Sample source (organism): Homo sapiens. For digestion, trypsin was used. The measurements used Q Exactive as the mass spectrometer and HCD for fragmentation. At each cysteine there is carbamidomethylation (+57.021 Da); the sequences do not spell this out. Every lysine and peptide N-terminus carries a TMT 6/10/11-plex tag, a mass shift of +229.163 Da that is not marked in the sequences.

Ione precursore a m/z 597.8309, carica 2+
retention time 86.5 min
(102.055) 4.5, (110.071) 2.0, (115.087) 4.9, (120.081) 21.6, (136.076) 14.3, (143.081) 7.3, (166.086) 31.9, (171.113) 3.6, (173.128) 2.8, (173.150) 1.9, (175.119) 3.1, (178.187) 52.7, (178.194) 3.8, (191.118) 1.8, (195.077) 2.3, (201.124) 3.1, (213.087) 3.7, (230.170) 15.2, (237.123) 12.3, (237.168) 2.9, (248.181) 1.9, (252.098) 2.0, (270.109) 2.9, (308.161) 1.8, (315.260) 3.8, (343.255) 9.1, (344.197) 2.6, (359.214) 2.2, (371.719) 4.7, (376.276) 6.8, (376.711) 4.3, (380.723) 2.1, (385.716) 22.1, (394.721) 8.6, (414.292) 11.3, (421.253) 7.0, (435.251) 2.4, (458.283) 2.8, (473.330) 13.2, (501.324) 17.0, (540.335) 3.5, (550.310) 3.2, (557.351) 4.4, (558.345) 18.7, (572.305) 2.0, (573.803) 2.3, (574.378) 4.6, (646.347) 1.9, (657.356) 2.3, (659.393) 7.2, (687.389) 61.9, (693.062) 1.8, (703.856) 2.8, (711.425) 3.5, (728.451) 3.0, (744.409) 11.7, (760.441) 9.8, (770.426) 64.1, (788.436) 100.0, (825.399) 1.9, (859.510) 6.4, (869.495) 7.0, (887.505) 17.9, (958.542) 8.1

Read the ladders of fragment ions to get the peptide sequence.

For the precursor at m/z 597.8309 in charge state 2+, the neutral mass is 1193.647 Da.

y ladder, read from the C-terminal end, beginning with water plus a proton (19.018):
y1 166.086: +147.068 = F
y2 237.123: +71.037 = A
y3 308.161: +71.038 = A
Whole peptide (MH+) minus the last y ion: 886.49 = residues left unassigned

Stepping through the b ions from the N-terminus, beginning from a proton (1.007):
b1 343.255: +342.248 = L/I with the terminal +229.16
b2 414.292: +71.037 = A
b3 501.324: +87.032 = S
b4 558.345: +57.021 = G
b5 687.389: +129.044 = E
b6 788.436: +101.047 = T
b7 887.505: +99.069 = V
b8 958.542: +71.037 = A
From the last b ion to the whole peptide (MH+ - H2O): 218.10 = tentatively A + F, order unknown

Peptide matched to the spectrum: LASGETVAAF, computed mass 1193.649 Da. The mass differences alone cannot distinguish L from I.

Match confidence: secure
Fragment ions:
m/z 166.09: y1
m/z 237.12: y2
m/z 308.16: y3
m/z 343.26: b1
m/z 414.29: b2
m/z 501.32: b3
m/z 558.35: b4
m/z 687.39: b5
m/z 788.44: b6
m/z 887.51: b7
m/z 958.54: b8
m/z 540.34: b4-H2O
m/z 770.43: b6-H2O
m/z 869.50: b7-H2O
m/z 315.26: a1
m/z 473.33: a3
m/z 659.39: a5
m/z 760.44: a6
m/z 859.51: a7
m/z 115.09: int AA-CO
m/z 143.08: int AA
m/z 171.11: int VA
m/z 173.13: int TV-CO
m/z 201.12: int TV
m/z 102.06: Imm-E
m/z 120.08: Imm-F
m/z 230.17: intact tag